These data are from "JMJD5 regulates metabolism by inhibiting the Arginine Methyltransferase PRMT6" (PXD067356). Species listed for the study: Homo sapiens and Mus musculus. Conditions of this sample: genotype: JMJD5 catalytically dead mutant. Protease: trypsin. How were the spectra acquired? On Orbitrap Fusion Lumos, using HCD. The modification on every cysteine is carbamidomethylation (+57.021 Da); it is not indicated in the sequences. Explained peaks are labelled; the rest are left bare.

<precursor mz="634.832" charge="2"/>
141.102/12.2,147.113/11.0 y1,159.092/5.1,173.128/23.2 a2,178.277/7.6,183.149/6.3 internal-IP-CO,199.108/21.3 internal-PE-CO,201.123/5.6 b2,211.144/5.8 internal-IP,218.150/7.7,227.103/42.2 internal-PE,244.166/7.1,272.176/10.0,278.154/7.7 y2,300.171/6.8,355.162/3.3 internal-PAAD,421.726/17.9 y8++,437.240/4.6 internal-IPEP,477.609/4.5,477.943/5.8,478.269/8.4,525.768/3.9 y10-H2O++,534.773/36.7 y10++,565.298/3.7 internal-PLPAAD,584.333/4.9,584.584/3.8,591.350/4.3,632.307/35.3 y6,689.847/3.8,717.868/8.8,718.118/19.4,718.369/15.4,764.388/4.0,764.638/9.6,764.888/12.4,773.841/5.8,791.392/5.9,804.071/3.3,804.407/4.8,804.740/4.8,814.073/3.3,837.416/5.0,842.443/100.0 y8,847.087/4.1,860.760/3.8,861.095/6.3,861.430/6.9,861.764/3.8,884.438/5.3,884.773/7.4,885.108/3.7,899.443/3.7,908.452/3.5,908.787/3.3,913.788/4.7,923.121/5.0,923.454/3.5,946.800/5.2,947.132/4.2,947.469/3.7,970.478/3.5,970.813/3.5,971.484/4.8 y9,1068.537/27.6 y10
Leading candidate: SIPEPLPAADMK
Confidence in the match: 99%
Formula: C56H93N13O18S
Calculated monoisotopic mass: 1267.6482 Da
Share of listed intensity explained: 56%
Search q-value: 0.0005
Protein match: AT-rich interactive domain-containing protein 5B (ARID5B, Q14865)
Neutral mass: 1267.649 Da
Residues whose order the peaks leave open: S1-I2, P5-L6, P7-D10